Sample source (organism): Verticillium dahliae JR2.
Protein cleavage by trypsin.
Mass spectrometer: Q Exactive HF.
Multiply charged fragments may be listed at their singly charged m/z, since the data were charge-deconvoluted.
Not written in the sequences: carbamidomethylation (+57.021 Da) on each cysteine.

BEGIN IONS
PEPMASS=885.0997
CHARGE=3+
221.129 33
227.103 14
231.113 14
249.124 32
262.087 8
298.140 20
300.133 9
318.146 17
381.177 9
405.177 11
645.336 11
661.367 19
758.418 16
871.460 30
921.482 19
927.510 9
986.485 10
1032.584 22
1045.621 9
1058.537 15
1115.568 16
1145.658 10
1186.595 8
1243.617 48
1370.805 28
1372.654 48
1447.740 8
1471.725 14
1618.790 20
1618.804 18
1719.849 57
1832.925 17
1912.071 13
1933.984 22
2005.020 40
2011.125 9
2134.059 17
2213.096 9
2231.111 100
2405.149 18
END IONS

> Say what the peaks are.
221.129,a2
227.103,int. PE
231.113,b2-H2O
249.124,b2
298.140,int. PEA
318.146,b3-H2O
405.177,b4-H2O
645.336,y6
758.418,y7
921.482,y8
1058.537,y9
1115.568,y10
1186.595,y11
1243.617,y12
1372.654,y13
1471.725,y14
1618.804,y15
1719.849,y16
1832.925,y17
1933.984,y18
2005.020,y19
2134.059,y20
2213.096,y21-H2O
2231.111,y21
2405.149,y23

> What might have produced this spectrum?
* FTSSPEATLTFVEGAGHYLNATSPR (prob. 99%)

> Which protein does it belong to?
AB hydrolase-1 domain-containing protein (BJF96_g9325, A0AA45AHP5), residues 259 to 283.

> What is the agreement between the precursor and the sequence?
m/z (calc) = 885.1013; error = -1.8 ppm.

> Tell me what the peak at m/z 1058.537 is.
Ion y9 is the peak at m/z 1058.537: the last 9 residues (HYLNATSPR), charge 1+.